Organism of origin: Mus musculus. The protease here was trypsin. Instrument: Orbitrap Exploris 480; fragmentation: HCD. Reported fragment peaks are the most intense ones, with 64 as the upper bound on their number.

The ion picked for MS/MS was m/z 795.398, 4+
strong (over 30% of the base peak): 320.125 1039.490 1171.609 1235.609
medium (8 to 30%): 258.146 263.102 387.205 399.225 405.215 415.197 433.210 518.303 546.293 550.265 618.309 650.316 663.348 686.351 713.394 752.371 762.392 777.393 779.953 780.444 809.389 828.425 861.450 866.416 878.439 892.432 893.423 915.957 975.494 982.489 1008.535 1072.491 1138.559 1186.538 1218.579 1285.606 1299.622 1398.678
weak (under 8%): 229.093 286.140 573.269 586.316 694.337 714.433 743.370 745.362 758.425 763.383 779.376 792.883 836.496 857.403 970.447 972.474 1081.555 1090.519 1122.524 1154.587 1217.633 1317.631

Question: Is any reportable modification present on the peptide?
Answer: Modified: yes (oxidation on M7 and oxidation on M25).

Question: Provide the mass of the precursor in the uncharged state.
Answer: That works out to 3177.563 Da: (m/z − 1.00728) × 4.

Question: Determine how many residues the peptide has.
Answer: Number of residues: 28.

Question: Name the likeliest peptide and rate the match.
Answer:
- FDGILGM[+15.9949]GYPHISVNNVLPVFDNLM[+15.9949]QQK (99%)

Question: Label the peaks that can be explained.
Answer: 229.093 [int NN] | 258.146 [y2-NH3] | 263.102 [b2] | 286.140 [int DGI] | 320.125 [b3] | 399.225 [int DGIL] | 405.215 [a4] | 415.197 [b4-H2O] | 433.210 [b4] | 546.293 [b5] | 550.265 [y4] | 573.269 [int PVFDN] | 618.309 [y10²⁺] | 650.316 [b12-H2O²⁺] | 663.348 [y5] | 686.351 [b7-CH4SO] | 713.394 [y6-CH4SO] | 743.370 [b14-H2O²⁺] | 752.371 [b14²⁺] | 777.393 [y6] | 809.389 [b15²⁺] | 828.425 [y7-CH4SO] | 857.403 [b16-H2O²⁺] | 866.416 [b16²⁺] | 878.439 [y23³⁺] | 892.432 [y7] | 915.957 [b17²⁺] | 970.447 [b9] | 975.494 [y8-CH4SO] | 1039.490 [y8] | 1138.559 [y9] | 1171.609 [y10-CH4SO] | 1186.538 [b11-H2O] | 1218.579 [y10-NH3] | 1235.609 [y10] | 1299.622 [b12-H2O] | 1317.631 [b12]

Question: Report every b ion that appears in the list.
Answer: b2, b3, b4, b5, b9, b12, b14, b15, b16 and b17.

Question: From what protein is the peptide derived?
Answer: Cathepsin D (Ctsd, P18242), residues 193 to 220 (shared; other genes: 1).

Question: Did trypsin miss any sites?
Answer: No missed sites.

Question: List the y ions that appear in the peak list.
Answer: y4, y5, y6, y7, y8, y9, y10 and y23.